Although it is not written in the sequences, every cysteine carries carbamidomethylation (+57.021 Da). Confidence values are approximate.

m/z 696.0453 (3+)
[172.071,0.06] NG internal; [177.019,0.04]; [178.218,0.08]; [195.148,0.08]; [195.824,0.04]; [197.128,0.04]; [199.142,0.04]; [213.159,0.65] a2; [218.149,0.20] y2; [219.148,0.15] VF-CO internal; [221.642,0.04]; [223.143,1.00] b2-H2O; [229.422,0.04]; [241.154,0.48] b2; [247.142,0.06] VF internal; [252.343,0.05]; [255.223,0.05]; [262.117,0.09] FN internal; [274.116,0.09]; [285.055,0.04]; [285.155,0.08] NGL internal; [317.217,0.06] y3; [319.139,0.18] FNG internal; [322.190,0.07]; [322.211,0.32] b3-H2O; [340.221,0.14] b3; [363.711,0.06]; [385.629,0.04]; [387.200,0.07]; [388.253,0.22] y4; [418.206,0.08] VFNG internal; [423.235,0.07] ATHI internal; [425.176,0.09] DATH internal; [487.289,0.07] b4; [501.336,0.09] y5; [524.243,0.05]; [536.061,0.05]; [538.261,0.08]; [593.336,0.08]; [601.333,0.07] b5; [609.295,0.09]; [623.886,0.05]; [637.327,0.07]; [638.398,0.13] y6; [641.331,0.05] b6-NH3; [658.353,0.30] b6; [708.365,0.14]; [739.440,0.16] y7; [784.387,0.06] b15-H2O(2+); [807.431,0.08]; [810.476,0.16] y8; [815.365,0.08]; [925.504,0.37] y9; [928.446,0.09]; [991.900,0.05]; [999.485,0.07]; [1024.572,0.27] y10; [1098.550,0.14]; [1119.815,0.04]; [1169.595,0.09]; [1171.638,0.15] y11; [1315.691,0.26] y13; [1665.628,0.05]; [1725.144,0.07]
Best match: (+26.02)-ITVFNGLGSFVDATHIAVAK (0.90)
Monoisotopic mass: 2085.1259 Da
Mass error: -5.7 ppm
Intensity explained: 73%
Bonds covered: 16 of 19
From protein: Dihydrolipoyl dehydrogenase (Fjoh_2133, A5FI10)
Organism: Flavobacterium johnsoniae
Stretches of unproven order: I1-T2, G8-S9, A19-K20

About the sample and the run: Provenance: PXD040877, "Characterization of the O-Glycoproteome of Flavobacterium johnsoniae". Taxon: Flavobacterium johnsoniae UW101. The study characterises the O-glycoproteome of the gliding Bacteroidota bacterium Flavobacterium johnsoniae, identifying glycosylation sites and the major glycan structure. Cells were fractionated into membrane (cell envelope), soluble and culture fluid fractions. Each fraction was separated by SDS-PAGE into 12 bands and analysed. Sample conditions: strain: UW101; material: soluble fraction; extract: SDS-PAGE gel bands, trypsin digest. Protease: trypsin. The instrument in this experiment was Orbitrap Fusion Lumos.